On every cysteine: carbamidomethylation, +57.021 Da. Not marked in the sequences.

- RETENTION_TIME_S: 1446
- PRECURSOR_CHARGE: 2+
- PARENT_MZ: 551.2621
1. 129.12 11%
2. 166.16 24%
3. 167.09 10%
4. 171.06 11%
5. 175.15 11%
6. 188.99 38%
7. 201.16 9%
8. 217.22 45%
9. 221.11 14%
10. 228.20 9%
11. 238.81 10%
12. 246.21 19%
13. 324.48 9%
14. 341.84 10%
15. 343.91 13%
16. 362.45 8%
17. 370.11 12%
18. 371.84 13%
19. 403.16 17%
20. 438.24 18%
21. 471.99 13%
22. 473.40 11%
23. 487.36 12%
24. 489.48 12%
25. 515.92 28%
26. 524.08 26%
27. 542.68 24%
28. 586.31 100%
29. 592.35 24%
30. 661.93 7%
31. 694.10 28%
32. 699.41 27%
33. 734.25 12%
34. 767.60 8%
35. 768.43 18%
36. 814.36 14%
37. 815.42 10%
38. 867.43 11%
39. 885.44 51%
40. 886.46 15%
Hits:
#1 SEADLPQDAR (secure)
Chemical formula: C44H72N14O19 | Theoretical neutral mass: 1100.5098 Da | Cleavages seen: 6 of 9 | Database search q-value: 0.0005 | Source protein: Arachidonate 12-lipoxygenase (alox12, Q7T2A9) | Species: Danio rerio | Observed mass: 1100.510 Da | Residues whose order the peaks leave open: S1-E2, P6-D8
Explained peaks: 586.31 = y(5); 885.44 = y(8); 217.22 = b(2); 188.99 = a(2); 699.41 = y(6); 246.21 = y(2); 403.16 = b(4); 886.46 = y(8) 13C; 814.36 = y(7); 175.15 = y(1); 867.43 = y(8)-H2O; 228.20 = y(2)-H2O

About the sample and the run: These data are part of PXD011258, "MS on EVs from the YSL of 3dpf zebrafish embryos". Derived from Danio rerio. Experimental condition: material: extracellular vesicles. For digestion, trypsin was used. Instrument used: LTQ Orbitrap. Fragmentation used: HCD. Fragment tolerance: 0.5 m/z.